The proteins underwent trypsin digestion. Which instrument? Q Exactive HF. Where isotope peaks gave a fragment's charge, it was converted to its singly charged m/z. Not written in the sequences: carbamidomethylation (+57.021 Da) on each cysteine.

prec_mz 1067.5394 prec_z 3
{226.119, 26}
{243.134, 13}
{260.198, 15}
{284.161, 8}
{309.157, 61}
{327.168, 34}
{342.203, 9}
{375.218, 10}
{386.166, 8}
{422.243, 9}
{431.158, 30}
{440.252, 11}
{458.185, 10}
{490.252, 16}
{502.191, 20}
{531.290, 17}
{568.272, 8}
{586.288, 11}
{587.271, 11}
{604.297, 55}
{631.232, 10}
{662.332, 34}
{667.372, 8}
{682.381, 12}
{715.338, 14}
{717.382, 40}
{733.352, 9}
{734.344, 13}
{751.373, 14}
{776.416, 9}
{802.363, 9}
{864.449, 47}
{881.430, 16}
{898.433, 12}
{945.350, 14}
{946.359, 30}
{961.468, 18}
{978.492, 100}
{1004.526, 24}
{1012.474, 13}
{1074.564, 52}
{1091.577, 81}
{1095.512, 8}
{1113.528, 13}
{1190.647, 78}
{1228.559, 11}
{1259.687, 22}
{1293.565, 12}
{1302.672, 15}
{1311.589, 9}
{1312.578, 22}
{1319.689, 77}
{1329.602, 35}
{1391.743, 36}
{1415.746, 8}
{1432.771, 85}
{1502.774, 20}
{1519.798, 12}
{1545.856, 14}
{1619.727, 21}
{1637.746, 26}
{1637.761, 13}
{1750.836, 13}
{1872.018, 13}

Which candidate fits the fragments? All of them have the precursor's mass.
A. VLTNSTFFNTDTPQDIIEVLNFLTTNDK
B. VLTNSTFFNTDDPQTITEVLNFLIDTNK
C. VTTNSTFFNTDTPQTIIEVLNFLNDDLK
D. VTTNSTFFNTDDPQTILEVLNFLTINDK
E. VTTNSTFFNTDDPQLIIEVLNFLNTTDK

Which one? C, VTTNSTFFNTDTPQTIIEVLNFLNDDLK. Number of matched b and y ions: 0 for A, 0 for B, 17 for C, 6 for D and 6 for E.

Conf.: 99%
Annotated peaks:
int. PQ: 226.12
int. IE: 243.13
y2: 260.20
b3-H2O: 284.16
int. TPQ-H2O: 309.16
int. TPQ: 327.17
int. IEV: 342.20
int. PQTI: 440.25
y4: 490.25
b6-H2O: 586.29
b6-NH3: 587.27
b6: 604.30
int. PQTIIE: 682.38
y6: 717.38
b7-H2O: 733.35
b7-NH3: 734.34
y7: 864.45
b8: 898.43
y8-NH3: 961.47
y8: 978.49
b9: 1012.47
y9: 1091.58
b10-H2O: 1095.51
b10: 1113.53
y10: 1190.65
b11: 1228.56
y11-NH3: 1302.67
b12-H2O: 1311.59
b12-NH3: 1312.58
y11: 1319.69
b12: 1329.60
y12-NH3: 1415.75
y12: 1432.77
y13: 1545.86
b15-H2O: 1637.75
b16-H2O: 1750.84
y16: 1872.02